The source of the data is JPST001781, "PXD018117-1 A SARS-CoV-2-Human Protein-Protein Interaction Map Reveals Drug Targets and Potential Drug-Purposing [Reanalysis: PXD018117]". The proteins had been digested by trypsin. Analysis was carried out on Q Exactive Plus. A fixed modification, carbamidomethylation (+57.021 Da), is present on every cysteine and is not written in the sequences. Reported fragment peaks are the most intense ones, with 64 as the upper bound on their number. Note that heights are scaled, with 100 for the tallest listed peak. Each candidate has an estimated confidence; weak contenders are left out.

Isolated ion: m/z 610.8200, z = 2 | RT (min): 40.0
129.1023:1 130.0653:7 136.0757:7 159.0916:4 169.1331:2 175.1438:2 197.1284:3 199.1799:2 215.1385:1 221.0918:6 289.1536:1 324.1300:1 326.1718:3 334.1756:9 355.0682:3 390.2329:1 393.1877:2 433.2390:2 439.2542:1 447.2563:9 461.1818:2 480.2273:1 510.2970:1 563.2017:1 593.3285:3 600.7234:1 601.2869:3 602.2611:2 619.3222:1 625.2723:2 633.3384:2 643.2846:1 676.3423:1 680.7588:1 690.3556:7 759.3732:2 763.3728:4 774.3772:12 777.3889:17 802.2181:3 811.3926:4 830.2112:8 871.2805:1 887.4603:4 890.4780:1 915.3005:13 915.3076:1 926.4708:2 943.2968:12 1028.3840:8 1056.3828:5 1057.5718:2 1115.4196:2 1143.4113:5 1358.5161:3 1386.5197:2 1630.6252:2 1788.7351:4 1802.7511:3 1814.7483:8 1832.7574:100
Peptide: YGLLPSHASYL
Reliability: secure
Mass error: +1.4 ppm
Bonds covered: 5 of 10
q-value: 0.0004
Neutral mass: 1219.625 Da
Order taken from the database: P5-S9, Y10-L11
Identified fragments: 774.3772 -> y7; 887.4603 -> y8; 1057.5718 -> y10; 221.0918 -> b2; 334.1756 -> b3; 447.2563 -> b4; 926.4708 -> b9; 136.0757 -> imm(Y)